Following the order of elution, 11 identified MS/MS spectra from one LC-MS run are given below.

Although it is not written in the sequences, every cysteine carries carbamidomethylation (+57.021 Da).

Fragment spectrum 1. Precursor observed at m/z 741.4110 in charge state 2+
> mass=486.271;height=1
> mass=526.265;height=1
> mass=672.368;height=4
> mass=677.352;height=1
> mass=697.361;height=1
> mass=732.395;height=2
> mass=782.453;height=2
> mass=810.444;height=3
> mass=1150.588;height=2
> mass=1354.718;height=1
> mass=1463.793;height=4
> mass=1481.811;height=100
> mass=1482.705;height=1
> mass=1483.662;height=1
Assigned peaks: y(6) 672.368; b(4) 486.271; b(6) 697.361; b(7) 810.444; b(10) 1150.588; a(7) 782.453; parent-H2O++ 732.395; parent 1481.811
Putative peptide: SRELPNLPQDGKK [0.90]
Molecular formula: C63H108N20O21
Backbone bonds with an ion: 4 of 12

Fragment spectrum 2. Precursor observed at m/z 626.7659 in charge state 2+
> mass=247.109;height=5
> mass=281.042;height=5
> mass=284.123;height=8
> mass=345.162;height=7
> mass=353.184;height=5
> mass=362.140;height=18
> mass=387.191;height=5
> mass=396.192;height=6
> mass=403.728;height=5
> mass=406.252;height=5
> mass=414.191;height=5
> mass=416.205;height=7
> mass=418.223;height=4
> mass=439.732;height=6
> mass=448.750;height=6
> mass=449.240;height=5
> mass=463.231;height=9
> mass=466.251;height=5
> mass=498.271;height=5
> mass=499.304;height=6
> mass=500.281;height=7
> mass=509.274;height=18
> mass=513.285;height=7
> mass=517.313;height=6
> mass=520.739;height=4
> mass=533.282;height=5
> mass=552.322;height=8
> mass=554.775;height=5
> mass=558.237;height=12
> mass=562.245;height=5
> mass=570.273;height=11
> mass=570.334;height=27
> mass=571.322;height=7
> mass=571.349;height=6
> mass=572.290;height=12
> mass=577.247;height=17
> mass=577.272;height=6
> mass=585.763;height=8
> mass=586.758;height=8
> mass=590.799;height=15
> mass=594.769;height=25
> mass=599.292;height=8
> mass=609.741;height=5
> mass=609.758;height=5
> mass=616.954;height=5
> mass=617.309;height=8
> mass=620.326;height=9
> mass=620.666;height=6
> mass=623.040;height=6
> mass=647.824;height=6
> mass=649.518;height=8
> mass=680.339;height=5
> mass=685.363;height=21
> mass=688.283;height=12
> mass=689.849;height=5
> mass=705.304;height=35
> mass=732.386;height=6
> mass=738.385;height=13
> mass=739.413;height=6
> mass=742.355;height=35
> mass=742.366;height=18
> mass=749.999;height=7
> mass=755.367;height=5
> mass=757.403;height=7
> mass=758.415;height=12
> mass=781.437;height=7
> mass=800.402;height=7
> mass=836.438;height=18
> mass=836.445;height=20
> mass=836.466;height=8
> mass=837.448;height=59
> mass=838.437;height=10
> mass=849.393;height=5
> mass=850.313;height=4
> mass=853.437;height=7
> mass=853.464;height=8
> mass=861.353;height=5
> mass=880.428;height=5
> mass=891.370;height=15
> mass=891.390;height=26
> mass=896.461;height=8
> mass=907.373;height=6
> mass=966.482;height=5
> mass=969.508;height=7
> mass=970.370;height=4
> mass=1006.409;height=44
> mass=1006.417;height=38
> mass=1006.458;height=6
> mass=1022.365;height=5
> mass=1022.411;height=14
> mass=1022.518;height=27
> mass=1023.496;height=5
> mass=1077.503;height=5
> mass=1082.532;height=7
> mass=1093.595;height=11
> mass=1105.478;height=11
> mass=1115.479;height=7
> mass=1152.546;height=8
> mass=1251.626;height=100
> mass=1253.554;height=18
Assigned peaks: y(5) 577.247; y(6) 705.304; y(7) 891.390; y(8) 1006.409; y(9) 1105.478; b(2) 247.109; b(3) 362.140; y(3)-H2O 387.191; y(6)-NH3 688.283
Putative peptide: M[+15.9949]VDWQDGEEK [0.99]
Molecular formula: C52H77N13O21S
Backbone bonds with an ion: 5 of 9

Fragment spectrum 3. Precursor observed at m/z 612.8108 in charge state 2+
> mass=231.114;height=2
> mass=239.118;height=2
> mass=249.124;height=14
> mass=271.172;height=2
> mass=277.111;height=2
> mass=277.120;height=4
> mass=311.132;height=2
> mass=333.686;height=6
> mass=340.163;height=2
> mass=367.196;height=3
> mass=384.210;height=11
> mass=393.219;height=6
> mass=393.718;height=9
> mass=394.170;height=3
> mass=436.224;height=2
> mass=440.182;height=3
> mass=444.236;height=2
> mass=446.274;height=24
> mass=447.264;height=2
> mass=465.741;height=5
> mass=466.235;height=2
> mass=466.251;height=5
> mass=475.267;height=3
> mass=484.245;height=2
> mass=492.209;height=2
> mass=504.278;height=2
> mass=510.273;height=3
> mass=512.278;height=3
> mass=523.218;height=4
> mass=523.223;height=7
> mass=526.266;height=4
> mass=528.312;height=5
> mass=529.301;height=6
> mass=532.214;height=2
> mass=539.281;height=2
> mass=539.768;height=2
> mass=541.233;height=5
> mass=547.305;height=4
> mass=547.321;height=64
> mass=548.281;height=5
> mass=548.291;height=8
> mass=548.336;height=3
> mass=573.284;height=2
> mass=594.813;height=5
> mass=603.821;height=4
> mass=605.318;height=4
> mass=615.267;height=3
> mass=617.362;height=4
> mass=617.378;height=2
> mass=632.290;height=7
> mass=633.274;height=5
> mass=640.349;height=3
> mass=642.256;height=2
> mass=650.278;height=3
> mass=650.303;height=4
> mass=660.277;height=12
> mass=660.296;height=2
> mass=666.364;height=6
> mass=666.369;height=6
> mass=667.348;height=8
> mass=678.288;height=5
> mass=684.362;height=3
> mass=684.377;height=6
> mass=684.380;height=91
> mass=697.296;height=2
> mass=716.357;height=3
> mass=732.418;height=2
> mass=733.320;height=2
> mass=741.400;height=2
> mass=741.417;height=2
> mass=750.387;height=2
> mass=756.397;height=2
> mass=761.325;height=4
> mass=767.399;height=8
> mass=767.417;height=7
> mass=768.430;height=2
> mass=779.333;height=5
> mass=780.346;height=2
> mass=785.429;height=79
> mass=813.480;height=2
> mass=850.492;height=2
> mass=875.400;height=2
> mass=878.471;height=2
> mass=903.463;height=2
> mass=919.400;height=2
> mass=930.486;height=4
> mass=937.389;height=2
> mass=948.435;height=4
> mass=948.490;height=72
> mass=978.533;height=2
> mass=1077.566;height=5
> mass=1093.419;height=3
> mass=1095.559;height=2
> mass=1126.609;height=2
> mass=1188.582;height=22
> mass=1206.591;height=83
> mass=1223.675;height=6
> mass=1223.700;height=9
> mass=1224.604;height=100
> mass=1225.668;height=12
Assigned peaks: y(4) 446.274; y(5) 547.321; y(6) 684.380; y(7) 785.429; y(7)++ 393.219; y(8) 948.490; y(9) 1095.559; y(9)++ 548.281; b(2) 277.120; b(3) 440.182; b(4) 541.233; b(5) 678.288; b(6) 779.333; y(2)-NH3 271.172; y(6)-H2O 666.369; y(6)-NH3 667.348; y(6)-H2O++ 333.686; y(7)-H2O 767.417; y(7)-H2O++ 384.210; y(8)-H2O 930.486; y(8)-H2O++ 465.741; y(8)-NH3++ 466.235; y(9)-H2O++ 539.281; y(9)-NH3++ 539.768; b(4)-H2O 523.218; b(5)-H2O 660.277; b(6)-H2O 761.325; b(8)-H2O 919.400; a(2) 249.124; parent 1224.604; int THT 340.163
Putative peptide: EFYTHTGTLR [0.99]
Molecular formula: C55H81N15O17
Backbone bonds with an ion: 6 of 9

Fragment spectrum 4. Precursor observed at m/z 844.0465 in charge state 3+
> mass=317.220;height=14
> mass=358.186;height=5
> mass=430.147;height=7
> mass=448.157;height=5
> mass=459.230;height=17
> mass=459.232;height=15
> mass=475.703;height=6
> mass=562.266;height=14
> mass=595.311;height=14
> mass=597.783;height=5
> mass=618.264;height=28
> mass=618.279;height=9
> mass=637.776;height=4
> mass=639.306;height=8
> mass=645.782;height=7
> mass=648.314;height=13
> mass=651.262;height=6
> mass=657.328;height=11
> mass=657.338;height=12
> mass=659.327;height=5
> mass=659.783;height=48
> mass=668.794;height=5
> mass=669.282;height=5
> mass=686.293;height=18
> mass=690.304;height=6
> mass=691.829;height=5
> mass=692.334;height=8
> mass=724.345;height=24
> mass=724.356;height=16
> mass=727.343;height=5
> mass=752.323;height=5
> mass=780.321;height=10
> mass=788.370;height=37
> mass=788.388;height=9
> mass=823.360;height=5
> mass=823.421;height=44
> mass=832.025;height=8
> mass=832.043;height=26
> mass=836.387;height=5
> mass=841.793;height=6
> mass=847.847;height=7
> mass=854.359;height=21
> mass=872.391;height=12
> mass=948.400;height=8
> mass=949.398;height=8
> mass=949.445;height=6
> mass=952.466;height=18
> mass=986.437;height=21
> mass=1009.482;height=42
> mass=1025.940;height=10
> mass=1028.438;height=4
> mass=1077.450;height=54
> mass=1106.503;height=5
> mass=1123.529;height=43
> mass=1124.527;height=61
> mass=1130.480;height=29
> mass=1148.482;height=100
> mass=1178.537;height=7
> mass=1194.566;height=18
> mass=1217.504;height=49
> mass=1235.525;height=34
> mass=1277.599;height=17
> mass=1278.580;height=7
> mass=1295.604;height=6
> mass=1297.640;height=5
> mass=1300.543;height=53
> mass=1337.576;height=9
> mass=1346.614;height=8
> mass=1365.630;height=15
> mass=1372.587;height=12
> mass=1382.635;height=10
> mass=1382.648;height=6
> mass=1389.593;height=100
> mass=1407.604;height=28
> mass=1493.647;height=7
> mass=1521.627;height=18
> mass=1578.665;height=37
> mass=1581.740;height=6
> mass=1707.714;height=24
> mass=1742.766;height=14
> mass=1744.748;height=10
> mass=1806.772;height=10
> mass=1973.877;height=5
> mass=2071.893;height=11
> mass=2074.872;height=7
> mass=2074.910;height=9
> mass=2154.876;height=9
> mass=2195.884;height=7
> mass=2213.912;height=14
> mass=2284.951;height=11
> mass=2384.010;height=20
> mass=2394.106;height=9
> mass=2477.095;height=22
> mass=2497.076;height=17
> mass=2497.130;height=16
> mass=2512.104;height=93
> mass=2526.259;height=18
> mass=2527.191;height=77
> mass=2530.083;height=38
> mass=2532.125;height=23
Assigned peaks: y(3) 317.220; y(5) 595.311; y(6) 724.356; y(7) 823.421; y(8) 952.466; y(9) 1009.482; y(10) 1123.529; y(10)++ 562.266; y(11) 1194.566; y(11)++ 597.783; y(12) 1295.604; y(12)++ 648.314; y(13) 1382.648; y(13)++ 691.829; y(14)++ 727.343; y(16) 1742.766; y(19) 2071.893; y(21)++ 1130.480; b(3) 358.186; b(4) 459.232; b(6) 657.328; b(7) 788.370; b(8) 948.400; b(9) 1077.450; b(10) 1148.482; b(11) 1235.525; b(11)++ 618.264; b(12)++ 668.794; b(13) 1407.604; b(14) 1521.627; b(15) 1578.665; b(16) 1707.714; b(16)++ 854.359; b(17) 1806.772; b(19)++ 1025.940; b(20) 2213.912; b(21) 2284.951; b(22) 2384.010; y(10)-NH3 1106.503; y(12)-H2O 1277.599; y(12)-NH3 1278.580; y(12)-H2O++ 639.306; y(13)-NH3 1365.630; b(11)-H2O 1217.504; b(12)-H2O++ 659.783; b(13)-H2O 1389.593; b(14)-H2O++ 752.323; b(20)-H2O 2195.884; a(14) 1493.647; y(13)++ M+1 692.334; b(8) M+1 949.398
Putative peptide: RNSTPTMCEASTANGEVEDYAVK [0.99]
Molecular formula: C102H164N30O41S2
Backbone bonds with an ion: 20 of 22

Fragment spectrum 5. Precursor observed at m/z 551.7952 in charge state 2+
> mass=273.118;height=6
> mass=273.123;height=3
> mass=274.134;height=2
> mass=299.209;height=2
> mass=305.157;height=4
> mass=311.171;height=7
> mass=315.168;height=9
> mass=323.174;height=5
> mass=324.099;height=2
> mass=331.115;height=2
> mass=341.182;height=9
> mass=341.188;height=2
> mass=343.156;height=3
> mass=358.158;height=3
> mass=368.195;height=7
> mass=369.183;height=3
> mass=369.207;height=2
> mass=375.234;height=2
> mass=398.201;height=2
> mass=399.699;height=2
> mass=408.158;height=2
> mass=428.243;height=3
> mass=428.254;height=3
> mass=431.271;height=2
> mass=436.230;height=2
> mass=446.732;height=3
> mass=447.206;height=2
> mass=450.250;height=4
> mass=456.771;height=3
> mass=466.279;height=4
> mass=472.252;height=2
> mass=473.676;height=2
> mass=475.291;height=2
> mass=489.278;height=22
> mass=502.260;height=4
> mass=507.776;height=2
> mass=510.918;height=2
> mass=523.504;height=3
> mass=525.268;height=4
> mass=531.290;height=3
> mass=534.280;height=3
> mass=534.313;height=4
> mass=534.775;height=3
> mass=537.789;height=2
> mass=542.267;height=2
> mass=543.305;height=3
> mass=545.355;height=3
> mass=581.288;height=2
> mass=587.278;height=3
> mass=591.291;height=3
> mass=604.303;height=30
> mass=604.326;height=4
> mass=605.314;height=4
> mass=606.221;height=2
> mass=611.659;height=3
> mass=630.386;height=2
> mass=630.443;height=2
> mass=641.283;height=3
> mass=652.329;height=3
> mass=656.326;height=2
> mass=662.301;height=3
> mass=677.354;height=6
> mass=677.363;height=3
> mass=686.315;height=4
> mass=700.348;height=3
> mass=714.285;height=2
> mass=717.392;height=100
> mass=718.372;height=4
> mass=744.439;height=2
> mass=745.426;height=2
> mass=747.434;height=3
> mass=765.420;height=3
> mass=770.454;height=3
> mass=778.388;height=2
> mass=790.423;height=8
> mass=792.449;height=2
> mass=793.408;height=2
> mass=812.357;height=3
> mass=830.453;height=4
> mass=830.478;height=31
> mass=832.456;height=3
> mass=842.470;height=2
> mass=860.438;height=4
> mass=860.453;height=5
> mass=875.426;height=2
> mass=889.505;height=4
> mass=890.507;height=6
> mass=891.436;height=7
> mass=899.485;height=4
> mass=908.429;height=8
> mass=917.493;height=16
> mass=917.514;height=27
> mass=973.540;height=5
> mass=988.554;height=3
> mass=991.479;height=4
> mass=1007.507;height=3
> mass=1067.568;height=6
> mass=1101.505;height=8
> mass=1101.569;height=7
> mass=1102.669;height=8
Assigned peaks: y(3) 375.234; y(4) 489.278; y(5) 604.303; y(6) 717.392; y(7) 830.478; y(8) 917.514; b(3) 273.118; y(4)-NH3 472.252; y(5)-NH3 587.278; y(8)-H2O 899.485; y(8)-H2O++ 450.250; b(4)-H2O 368.195; b(4)-NH3 369.183; int NSI 315.168; int NSIL 428.254
Putative peptide: ANSILDNISR [0.99]
Molecular formula: C45H79N15O17
Backbone bonds with an ion: 6 of 9

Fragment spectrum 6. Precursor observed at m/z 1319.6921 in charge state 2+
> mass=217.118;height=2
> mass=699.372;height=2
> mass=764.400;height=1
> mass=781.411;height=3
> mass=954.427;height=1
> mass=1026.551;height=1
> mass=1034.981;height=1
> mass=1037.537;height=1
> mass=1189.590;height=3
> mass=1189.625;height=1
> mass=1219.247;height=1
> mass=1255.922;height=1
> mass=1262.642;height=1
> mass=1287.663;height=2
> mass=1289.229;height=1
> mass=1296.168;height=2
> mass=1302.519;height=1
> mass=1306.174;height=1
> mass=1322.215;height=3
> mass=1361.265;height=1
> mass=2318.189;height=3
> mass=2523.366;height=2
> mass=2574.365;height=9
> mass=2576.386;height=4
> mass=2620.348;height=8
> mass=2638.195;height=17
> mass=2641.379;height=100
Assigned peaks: y(7) 781.411; y(22) 2523.366; b(6) 699.372; b(9) 1026.551; b(10) 1189.625; b(20) 2318.189; y(2)-NH3 217.118; y(7)-NH3 764.400
Putative peptide: DIKNEVVDIYPTQVKDVM[+15.9949]TISSK [0.90]
Molecular formula: C115H192N28O40S
Backbone bonds with an ion: 6 of 22

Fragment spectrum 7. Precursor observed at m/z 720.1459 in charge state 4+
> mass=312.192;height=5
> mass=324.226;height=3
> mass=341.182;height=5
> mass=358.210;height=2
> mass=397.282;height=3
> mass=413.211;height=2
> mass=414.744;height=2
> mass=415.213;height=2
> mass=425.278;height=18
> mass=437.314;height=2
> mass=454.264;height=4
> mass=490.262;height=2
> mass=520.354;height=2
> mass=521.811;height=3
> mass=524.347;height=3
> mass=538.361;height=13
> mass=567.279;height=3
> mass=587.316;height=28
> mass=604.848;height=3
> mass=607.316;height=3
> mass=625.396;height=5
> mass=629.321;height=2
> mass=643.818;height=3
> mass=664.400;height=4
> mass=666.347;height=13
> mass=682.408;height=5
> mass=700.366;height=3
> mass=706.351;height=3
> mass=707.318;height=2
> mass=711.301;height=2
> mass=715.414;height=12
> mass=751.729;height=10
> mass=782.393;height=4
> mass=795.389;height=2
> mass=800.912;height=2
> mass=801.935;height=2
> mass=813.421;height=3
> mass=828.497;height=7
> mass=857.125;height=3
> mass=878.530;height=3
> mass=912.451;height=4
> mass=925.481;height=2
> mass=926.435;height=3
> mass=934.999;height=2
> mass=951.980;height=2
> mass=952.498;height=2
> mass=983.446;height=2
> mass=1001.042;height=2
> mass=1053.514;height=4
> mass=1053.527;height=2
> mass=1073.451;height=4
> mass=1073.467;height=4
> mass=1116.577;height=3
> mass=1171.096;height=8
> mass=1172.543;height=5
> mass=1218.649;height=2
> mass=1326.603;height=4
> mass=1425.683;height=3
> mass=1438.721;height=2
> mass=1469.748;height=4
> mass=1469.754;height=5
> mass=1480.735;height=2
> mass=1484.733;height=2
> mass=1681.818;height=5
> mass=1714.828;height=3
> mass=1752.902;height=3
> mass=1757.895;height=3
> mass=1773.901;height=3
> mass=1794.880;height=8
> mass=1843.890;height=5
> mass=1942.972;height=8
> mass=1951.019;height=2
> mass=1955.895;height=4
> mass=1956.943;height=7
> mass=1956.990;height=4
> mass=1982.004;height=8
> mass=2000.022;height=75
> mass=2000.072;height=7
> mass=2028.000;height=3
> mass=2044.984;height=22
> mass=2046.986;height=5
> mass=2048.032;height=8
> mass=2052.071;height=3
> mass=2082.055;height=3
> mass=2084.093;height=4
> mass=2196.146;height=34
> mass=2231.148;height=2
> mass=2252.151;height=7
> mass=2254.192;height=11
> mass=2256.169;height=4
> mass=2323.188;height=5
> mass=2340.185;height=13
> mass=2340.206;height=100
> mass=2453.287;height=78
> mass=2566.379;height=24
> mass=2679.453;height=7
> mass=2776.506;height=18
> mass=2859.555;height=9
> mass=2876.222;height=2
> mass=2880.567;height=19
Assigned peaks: y(4) 490.262; y(5) 587.316; y(6) 715.414; y(6)++ 358.210; y(7) 828.497; y(13)++ 801.935; y(16)++ 951.980; y(17) 2000.022; y(18)+++ 700.366; y(19) 2196.146; y(20)+++ 751.729; y(21) 2340.185; y(22) 2453.287; y(23) 2566.379; y(24) 2679.453; y(25) 2776.506; b(3) 312.192; b(4) 425.278; b(5) 538.361; b(6) 625.396; b(7) 682.408; b(9) 878.530; b(18) 1951.019; y(15)-NH3 1757.895; y(17)-H2O 1982.004; y(18)-NH3 2082.055; y(21)-NH3 2323.188; b(5)-H2O 520.354; b(7)-H2O 664.400; a(4) 397.282; int PLI 324.226; int SGPV 341.182; int PLII 437.314; int PLIIS 524.347
Putative peptide: TPLIISGPVPQGDRQEFDVLKPSIDR [0.99]
Molecular formula: C128H209N35O40
Backbone bonds with an ion: 16 of 25

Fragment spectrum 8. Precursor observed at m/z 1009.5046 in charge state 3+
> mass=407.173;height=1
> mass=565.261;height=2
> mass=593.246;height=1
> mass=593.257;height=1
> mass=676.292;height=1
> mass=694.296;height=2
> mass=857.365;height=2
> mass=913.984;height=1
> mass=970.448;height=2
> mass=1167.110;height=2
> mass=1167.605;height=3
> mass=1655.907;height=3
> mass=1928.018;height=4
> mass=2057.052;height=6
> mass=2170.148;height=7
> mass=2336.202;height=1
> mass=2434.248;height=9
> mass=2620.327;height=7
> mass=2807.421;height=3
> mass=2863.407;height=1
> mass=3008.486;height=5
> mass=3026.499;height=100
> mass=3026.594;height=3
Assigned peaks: y(15) 1655.907; y(17)++ 913.984; y(18) 1928.018; y(19) 2057.052; y(20) 2170.148; y(21)++ 1167.110; y(22) 2434.248; y(23) 2620.327; y(25) 2863.407; b(3) 407.173; b(4) 593.246; b(5) 694.296; b(6) 857.365; b(7) 970.448; b(5)-H2O 676.292; parent 3026.499; y(21)++ M+1 1167.605
Putative peptide: YGWWTYIETGNPTIRPVASSEKDEVK [0.90]
Molecular formula: C138H204N34O43
Backbone bonds with an ion: 9 of 25

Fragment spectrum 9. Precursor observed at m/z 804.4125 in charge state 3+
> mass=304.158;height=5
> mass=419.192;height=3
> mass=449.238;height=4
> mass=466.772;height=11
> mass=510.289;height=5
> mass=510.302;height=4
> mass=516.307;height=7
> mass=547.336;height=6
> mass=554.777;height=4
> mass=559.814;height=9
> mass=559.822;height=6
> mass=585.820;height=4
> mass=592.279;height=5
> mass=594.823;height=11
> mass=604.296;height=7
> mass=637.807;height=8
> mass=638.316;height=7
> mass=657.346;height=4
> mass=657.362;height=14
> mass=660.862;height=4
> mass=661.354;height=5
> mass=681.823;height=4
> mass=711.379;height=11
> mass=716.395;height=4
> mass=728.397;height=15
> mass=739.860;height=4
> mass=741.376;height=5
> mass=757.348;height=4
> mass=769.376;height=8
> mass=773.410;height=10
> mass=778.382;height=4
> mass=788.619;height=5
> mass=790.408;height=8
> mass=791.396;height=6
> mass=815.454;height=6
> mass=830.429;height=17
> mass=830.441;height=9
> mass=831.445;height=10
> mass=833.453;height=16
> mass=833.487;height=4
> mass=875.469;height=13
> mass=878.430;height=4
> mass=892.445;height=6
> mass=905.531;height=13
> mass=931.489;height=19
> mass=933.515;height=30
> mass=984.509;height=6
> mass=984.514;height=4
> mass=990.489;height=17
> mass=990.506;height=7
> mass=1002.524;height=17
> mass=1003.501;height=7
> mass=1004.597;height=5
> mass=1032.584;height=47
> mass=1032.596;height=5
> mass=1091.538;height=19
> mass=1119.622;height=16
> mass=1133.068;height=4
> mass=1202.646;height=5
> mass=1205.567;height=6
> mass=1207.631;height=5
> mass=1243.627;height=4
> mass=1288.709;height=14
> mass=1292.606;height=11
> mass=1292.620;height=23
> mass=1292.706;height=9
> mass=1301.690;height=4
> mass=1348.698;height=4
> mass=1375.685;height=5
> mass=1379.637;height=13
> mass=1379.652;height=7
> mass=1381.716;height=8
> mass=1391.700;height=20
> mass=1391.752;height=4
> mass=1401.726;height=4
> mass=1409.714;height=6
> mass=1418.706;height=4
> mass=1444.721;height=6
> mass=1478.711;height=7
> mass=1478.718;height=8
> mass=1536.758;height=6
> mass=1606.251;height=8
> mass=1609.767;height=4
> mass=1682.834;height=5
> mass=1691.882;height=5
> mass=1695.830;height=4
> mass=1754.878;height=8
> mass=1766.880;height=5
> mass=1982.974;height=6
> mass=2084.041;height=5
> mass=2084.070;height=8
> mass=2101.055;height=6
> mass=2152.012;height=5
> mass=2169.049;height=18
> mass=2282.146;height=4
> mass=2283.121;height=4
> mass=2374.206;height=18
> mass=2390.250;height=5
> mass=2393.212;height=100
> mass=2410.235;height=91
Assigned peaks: y(2) 304.158; y(3) 419.192; y(6) 716.395; y(7) 773.410; y(8) 830.441; y(9) 931.489; y(10) 1002.524; y(12) 1202.646; b(9)++ 554.777; b(12) 1409.714; b(14)++ 791.396; b(16) 1695.830; b(17) 1766.880; y(10)-H2O 984.509; b(11)-H2O 1292.620; b(12)-H2O 1391.700; a(12) 1381.716; y(8) M+1 831.445
Putative peptide: LSDRFLNDFTTVATGGAILDER [0.90]
Molecular formula: C105H167N29O36
Backbone bonds with an ion: 10 of 21

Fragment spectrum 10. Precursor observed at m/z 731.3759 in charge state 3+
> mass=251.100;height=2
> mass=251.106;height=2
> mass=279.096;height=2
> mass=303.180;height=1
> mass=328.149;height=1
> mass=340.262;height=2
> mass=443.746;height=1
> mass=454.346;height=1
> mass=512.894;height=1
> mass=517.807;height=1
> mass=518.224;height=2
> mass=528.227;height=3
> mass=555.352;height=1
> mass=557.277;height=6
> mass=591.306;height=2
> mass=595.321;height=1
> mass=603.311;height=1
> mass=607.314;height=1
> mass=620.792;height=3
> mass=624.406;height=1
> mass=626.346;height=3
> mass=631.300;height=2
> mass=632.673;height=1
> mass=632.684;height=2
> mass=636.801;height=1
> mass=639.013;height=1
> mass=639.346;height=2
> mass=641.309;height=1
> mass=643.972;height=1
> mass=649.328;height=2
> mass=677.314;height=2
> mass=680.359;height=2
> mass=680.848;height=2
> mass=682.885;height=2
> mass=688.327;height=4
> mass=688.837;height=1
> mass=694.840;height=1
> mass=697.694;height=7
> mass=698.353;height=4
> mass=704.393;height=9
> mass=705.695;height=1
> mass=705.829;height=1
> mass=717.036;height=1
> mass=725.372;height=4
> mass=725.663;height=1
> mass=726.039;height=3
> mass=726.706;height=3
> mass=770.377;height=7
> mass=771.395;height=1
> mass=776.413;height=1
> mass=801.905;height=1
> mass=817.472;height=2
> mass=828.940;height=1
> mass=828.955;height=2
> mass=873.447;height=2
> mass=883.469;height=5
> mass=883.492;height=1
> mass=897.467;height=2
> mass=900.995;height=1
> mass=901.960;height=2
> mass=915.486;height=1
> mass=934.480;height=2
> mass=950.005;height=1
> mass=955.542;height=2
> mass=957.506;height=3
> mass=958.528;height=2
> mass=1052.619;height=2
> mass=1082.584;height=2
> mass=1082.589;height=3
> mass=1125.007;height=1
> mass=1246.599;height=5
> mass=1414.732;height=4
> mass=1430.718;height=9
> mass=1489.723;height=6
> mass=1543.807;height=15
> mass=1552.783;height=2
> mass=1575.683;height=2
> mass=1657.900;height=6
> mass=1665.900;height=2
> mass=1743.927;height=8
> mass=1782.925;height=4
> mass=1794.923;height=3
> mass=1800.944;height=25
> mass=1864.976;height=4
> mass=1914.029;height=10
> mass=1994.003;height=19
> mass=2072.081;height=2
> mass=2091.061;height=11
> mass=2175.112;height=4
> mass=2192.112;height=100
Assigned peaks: y(2) 303.180; y(8) 915.486; y(11) 1246.599; y(12)++ 680.359; y(13) 1430.718; y(14) 1543.807; y(15)++ 828.955; y(16) 1743.927; y(17) 1800.944; y(18) 1914.029; y(18)++ 957.506; b(2) 279.096; b(6) 649.328; y(17)-H2O 1782.925; b(5)-H2O 518.224; b(6)-H2O 631.300; a(2) 251.106; parent-H2O+++ 725.372; parent 2192.112
Putative peptide: DYLGSILAISDEAGNKLEQR [0.99]
Molecular formula: C94H154N26O34
Backbone bonds with an ion: 10 of 19

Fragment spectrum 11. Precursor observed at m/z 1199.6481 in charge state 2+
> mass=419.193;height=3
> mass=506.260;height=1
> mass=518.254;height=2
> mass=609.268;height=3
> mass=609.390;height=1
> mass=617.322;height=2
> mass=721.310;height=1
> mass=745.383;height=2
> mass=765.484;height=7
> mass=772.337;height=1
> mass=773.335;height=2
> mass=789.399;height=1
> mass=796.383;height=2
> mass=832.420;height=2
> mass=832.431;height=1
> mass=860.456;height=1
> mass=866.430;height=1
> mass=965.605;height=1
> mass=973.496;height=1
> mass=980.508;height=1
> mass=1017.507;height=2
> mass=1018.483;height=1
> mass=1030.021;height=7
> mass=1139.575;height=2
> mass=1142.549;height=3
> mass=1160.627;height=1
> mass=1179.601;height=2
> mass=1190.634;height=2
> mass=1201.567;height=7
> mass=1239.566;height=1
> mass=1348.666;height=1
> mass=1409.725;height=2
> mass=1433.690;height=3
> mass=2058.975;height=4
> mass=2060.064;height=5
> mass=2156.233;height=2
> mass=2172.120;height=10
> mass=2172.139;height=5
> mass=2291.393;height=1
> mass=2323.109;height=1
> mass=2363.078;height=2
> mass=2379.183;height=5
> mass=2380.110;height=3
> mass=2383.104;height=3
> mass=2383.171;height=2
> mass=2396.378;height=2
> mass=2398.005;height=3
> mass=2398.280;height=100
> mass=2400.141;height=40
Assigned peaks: y(3) 419.193; y(4) 518.254; y(5) 617.322; y(7) 745.383; y(8) 832.420; y(11) 1017.507; y(15) 1433.690; y(22)++ 1030.021; y(23) 2172.120; b(6) 609.390; b(8) 765.484; b(10) 965.605; parent-H2O++ 1190.634; parent 2398.280
Putative peptide: LILPTAGVSISDLTGGASGAVVDER [0.90]
Molecular formula: C103H176N28O37
Backbone bonds with an ion: 11 of 24

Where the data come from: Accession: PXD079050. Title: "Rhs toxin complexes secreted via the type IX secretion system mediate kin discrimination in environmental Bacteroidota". Sampled organism(s): Chryseobacterium nematophagum. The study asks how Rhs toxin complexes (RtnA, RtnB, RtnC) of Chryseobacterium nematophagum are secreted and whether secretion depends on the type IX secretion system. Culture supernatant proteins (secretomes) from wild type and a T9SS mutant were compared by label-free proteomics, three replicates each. Recorded for this sample: material: culture supernatant (secreted proteins); genotype: wild type; time: overnight culture; extract: TCA precipitation. The sample was digested using trypsin. Instrument used: timsTOF HT.